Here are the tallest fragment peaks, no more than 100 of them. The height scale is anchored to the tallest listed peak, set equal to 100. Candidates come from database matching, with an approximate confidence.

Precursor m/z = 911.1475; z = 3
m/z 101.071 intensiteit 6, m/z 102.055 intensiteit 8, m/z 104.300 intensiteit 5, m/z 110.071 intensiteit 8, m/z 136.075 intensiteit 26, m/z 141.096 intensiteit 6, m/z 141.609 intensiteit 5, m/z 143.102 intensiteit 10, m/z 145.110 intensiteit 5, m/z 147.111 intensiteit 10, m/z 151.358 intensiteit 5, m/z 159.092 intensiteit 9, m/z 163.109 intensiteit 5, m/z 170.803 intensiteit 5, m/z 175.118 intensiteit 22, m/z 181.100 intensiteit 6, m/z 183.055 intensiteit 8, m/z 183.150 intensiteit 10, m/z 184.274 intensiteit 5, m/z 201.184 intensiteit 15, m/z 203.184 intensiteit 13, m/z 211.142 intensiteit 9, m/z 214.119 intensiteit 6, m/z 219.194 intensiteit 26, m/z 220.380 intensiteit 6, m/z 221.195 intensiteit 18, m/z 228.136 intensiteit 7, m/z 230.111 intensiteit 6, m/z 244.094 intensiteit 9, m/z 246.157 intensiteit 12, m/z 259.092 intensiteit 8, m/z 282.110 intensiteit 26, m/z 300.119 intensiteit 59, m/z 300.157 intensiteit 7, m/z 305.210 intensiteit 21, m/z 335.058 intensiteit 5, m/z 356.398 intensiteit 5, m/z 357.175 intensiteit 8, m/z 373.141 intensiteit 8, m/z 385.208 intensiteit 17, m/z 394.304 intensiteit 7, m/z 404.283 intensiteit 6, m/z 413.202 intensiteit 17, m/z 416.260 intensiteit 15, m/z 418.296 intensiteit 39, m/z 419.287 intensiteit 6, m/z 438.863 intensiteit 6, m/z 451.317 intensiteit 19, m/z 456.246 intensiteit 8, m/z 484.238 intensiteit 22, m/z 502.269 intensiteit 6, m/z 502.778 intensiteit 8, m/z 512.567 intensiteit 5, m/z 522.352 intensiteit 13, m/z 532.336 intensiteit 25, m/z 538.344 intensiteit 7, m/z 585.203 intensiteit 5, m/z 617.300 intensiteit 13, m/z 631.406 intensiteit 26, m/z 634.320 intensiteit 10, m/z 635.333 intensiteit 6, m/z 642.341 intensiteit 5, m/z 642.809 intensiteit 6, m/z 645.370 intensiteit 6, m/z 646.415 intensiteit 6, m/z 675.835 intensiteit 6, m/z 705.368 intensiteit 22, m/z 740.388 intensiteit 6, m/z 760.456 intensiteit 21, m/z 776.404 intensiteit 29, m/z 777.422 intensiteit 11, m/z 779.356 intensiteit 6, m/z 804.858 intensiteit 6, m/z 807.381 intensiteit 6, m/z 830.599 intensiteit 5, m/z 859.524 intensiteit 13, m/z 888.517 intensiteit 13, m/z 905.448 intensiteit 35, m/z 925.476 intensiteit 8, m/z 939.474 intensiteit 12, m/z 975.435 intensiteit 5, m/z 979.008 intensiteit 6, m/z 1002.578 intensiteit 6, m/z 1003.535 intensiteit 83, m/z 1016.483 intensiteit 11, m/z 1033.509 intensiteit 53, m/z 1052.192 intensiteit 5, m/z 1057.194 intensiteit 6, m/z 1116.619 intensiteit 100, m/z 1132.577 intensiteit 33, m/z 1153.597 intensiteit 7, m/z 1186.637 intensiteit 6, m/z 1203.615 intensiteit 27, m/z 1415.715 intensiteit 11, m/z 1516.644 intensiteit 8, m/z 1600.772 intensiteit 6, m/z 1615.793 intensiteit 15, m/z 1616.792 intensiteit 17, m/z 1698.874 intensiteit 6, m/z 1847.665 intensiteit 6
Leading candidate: [+304.2054]-INVEQDLPSDLAVQEAAW[+31.9898]GLAR (90%)
PTMs: an iTRAQ 8-plex tag on the N-terminus and dioxidation on W18; Error: +2.8 ppm; Share of listed intensity explained: 63%; Backbone bonds with an ion: 18 of 21; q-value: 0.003; Source protein: Fructose-bisphosphate aldolase (PTTT1_LOCUS32961, A0A8J9TRB0); Protein positions: 96-117; Measured neutral mass: 2730.421 Da; Stretches of unproven order: P8-D10, G19-L20
Assignments: 175.118 is y1; 246.157 is y2; 416.260 is y4; 634.320 is y5; 705.368 is y6; 776.404 is y7; 905.448 is y8; 1033.509 is y9; 1132.577 is y10; 1203.615 is y11; 1615.793 is y15; 418.296 is b1; 532.336 is b2; 631.406 is b3; 760.456 is b4; 888.517 is b5; 1003.535 is b6; 1116.619 is b7; 1415.715 is b10; 617.300 is y5-NH3; 1016.483 is y9-NH3; 183.150 is int LP-CO; 211.142 is int LP; 214.119 is int NV; 228.136 is int VQ; 244.094 is int QD; 282.110 is int PSD-H2O; 300.119 is int PSD; 300.157 is int DLA; 357.175 is int VEQ; 413.202 is int DLPS; 484.238 is int PSDLA; 101.071 is imm(Q); 102.055 is imm(E); 159.092 is imm(W); 305.210 is intact tag; 1616.792 is y15 M+1

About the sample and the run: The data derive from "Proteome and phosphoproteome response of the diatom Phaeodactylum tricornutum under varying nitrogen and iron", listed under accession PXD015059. The sample was prepared from Phaeodactylum tricornutum. Sample details: material: cells. Cleavage enzyme: trypsin. Instrument: LTQ Orbitrap Velos.